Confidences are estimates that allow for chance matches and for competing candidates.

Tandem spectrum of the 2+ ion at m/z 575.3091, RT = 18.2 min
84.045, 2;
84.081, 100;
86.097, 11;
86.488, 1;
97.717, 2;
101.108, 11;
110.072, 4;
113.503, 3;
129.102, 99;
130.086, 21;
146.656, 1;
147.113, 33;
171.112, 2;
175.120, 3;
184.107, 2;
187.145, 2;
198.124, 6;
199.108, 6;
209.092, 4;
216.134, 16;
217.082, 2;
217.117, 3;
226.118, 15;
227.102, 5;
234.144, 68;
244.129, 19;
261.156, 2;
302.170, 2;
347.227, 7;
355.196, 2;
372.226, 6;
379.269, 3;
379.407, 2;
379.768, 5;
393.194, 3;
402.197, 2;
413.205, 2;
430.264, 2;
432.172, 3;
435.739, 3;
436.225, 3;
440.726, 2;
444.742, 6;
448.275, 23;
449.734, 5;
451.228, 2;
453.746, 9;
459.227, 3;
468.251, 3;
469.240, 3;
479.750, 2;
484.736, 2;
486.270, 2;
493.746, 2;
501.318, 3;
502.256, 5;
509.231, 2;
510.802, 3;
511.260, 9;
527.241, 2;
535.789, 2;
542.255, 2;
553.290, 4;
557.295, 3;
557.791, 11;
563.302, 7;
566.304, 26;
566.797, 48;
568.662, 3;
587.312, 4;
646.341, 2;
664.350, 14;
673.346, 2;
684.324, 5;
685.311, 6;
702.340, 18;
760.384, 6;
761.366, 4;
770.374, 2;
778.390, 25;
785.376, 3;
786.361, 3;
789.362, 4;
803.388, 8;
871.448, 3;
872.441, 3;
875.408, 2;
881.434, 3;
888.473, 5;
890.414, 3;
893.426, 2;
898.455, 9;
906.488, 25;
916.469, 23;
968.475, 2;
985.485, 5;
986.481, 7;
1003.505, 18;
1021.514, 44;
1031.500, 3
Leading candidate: KDKNTDTLSK 0.99
PTMs: none; Formula: C47H84N14O19; Calculated monoisotopic mass: 1148.6037 Da; Error: -0.1 ppm; Cleavages seen: 9 of 9; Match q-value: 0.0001; Organism: Homo sapiens
Marked peaks: {"84.081": "K-NH3 immonium", "129.102": "y1-H2O", "234.144": "y2", "566.797": "p-NH3^2+", "1021.514": "y9", "147.113": "y1", "566.304": "p-H2O^2+", "778.390": "y7", "906.488": "y8", "448.275": "y4", "916.469": "b8", "130.086": "y1-NH3", "244.129": "b2", "1003.505": "b9", "702.340": "b6", "216.134": "a2", "226.118": "b2-H2O", "664.350": "y6", "86.097": "L/I immonium", "101.108": "a1", "511.260": "y9^2+", "898.455": "b8-H2O", "453.746": "y8^2+", "803.388": "b7", "563.302": "y5", "347.227": "y3", "986.481": "b9-NH3", "760.384": "y7-H2O", "372.226": "b3", "685.311": "b6-NH3", "444.742": "y8-H2O^2+", "888.473": "y8-H2O", "985.485": "b9-H2O", "502.256": "b9^2+", "684.324": "b6-H2O", "449.734": "b8-H2O^2+", "227.102": "b2-NH3", "587.312": "b5", "761.366": "y7-NH3", "393.194": "b7-H2O^2+", "786.361": "b7-NH3", "785.376": "b7-H2O", "469.240": "b4-NH3", "468.251": "b4-H2O", "217.117": "y2-NH3", "432.172": "internal NTDT", "486.270": "b4", "402.197": "b7^2+", "355.196": "b3-NH3", "646.341": "y6-H2O", "430.264": "y4-H2O", "493.746": "b9-NH3^2+", "302.170": "internal TLS", "217.082": "internal TD"}

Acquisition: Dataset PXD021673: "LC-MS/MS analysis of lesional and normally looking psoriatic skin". The sample was taken from Homo sapiens. Sample conditions: material: healthy skin; clinical group: healthy volunteer. Proteins were proteolysed with trypsin. Measured on Q Exactive (HCD).